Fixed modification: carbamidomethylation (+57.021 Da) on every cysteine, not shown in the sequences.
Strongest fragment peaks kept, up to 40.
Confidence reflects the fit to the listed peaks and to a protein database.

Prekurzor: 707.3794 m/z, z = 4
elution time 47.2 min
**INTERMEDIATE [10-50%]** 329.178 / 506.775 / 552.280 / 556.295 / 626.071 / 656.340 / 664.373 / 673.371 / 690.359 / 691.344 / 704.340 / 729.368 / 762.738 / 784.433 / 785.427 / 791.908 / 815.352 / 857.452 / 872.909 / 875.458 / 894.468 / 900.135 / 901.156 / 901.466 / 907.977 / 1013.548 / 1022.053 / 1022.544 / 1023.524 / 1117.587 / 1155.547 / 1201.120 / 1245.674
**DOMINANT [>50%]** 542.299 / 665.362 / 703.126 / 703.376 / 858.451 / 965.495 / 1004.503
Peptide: KGAAVDGGKLDVGNAEVKLEEENRSLK
Chance of being right: 0.90
Modified residues: none
Theoretical neutral mass: 2825.4883 Da
Bonds covered: 12 of 26
Protein's organism: Homo sapiens
Residues the ladder does not order: G2-A3, A4-D6, G13-V17, E21-K27
Ions assigned: b11(2+) = 506.775, b6 = 542.299, b8 = 656.340, y11-17(2+) = 664.373, parent-17(4+) = 703.126, parent-17(4+) iso1 = 703.376, b9 = 784.433, y24(3+) = 857.452, y15(2+) = 858.451, y7 = 875.458, y26(3+) = 900.135, y16(2+) = 907.977, y17(2+) = 965.495, y8 = 1004.503, y18(2+) = 1022.053, y9 = 1117.587, y10 = 1245.674

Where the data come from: The sample was taken from Homo sapiens. Sample details: strain: U2OS; treatment: hydroxyurea; time: 2 h; extract: His10-SUMO-2 conjugate purification (denaturing). The peptides come from proteins digested with trypsin. The data were collected using HCD fragmentation.